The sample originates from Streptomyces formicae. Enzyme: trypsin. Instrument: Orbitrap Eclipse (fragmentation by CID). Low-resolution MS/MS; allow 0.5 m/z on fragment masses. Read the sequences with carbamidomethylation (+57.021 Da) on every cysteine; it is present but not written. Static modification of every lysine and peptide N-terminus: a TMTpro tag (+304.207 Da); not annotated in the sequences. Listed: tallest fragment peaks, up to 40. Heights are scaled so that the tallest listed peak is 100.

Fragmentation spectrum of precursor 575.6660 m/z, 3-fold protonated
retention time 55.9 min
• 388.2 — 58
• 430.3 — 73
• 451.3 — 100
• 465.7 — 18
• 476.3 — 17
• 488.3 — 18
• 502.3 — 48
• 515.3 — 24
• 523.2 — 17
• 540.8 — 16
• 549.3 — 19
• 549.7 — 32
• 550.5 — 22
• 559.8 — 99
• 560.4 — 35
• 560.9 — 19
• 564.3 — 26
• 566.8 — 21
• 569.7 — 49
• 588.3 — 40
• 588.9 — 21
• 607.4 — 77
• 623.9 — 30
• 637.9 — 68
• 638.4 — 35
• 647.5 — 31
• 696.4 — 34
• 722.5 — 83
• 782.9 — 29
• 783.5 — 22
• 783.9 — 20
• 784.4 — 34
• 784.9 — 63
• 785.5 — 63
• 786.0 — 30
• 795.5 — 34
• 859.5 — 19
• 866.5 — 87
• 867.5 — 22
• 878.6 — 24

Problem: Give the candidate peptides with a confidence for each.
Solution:
1. YVEVAHDGVK - 99%

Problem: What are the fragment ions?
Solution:
451.3	y1
559.8	b7²⁺
866.5	b5
722.5	y4
607.4	y3
430.3	y5²⁺
637.9	b9²⁺
569.7	parent-H2O³⁺
502.3	b6²⁺
588.3	b8²⁺
696.4	b3
795.5	b4
515.3	y7²⁺
867.5	b5 isotope
549.3	b2-H2O
859.5	y5
465.7	y6²⁺

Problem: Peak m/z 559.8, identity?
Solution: The ion observed at m/z 559.8 is b7²⁺. It represents the first 7 residues (YVEVAHD), charge 2+.

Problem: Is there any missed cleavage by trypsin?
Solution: No.

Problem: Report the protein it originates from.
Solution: Protein tyrosine/serine phosphatase (KY5_5387c, A0A291QG34), residues 131 to 140.

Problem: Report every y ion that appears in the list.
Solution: y1, y3, y4, y5, y6 and y7.